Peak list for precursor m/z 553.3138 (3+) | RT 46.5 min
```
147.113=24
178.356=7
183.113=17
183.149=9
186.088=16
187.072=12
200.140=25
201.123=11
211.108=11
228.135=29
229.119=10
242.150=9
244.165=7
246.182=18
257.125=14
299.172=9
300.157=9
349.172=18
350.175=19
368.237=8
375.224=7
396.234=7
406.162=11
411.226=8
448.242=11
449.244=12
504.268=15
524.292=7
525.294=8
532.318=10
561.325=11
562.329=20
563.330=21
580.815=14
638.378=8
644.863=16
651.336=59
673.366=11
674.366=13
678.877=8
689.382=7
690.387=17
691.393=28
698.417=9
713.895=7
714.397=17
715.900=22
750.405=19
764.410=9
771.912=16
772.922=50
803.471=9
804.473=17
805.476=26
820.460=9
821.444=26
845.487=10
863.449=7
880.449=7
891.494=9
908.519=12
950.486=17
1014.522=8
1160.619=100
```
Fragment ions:
1160.619: y10
651.336: y5
772.922: y14 2+
228.135: b2
821.444: y7
200.140: a2
147.113: y1
715.900: y13 2+
750.405: y6
246.182: y2
950.486: y8
644.863: y11 2+
186.088: internal NA
504.268: y4
580.815: y10 2+
257.125: internal NAA
908.519: b9
201.123: internal EV-CO
211.108: b2-NH3
406.162: internal FEE
229.119: internal EV
891.494: b9-NH3
764.410: y14-NH3 2+
820.460: b8-NH3
299.172: b3
300.157: internal EAV
411.226: y7 2+
375.224: y3
Proposed peptides:
1) INAAKPIEAVFEEVK | 90%
Modifications: none; Chemical formula: C76H124N18O23; Calculated monoisotopic mass: 1656.9087 Da; Error: +6.6 ppm; Cleavages seen: 13 of 14; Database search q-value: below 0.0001; Observed mass: 1656.920 Da; Residues the ladder does not order: P6-I7

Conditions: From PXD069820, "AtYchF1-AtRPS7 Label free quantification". The sample analysed here came from Arabidopsis thaliana. Experimental condition: material: whole seedlings; time: 11 days old. Protease used: trypsin. Instrument and fragmentation method: Orbitrap Fusion Lumos, HCD.